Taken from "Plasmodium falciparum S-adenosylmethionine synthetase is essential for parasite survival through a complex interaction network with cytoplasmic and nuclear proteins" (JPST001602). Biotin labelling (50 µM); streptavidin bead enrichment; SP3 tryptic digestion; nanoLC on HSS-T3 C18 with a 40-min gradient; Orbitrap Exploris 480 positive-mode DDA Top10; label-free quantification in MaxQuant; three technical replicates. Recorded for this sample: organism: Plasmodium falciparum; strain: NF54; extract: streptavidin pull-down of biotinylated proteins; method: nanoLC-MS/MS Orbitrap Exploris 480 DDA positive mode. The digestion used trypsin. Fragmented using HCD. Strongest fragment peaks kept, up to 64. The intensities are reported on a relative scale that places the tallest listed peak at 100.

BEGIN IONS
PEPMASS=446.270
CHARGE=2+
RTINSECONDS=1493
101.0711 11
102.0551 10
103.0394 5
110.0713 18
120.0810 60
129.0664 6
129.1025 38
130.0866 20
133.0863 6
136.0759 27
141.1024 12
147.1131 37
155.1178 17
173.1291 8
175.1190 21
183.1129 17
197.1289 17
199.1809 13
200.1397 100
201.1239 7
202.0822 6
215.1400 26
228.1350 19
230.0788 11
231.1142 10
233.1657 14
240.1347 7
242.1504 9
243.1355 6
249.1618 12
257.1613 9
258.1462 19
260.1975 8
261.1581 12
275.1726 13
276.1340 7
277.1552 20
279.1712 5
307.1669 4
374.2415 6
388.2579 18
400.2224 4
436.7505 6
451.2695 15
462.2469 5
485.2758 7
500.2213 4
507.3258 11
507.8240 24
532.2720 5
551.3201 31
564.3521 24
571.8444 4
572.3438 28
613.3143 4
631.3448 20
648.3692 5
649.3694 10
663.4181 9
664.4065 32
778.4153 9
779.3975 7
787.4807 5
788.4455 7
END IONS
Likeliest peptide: NIIYLQK (0.50); alternatively NLLYLQK (0.50)
Measured neutral mass: 890.525 Da
Matched peaks (top candidate):
147.1131,y1+
275.1726,y2+
388.2579,y3+
551.3201,y4+
664.4065,y5+
228.1350,b2+
129.1025,y1-H2O+
130.0866,y1-NH3+
257.1613,y2-H2O+
258.1462,y2-NH3+
200.1397,a2+
101.0711,Imm-Q
136.0759,Imm-Y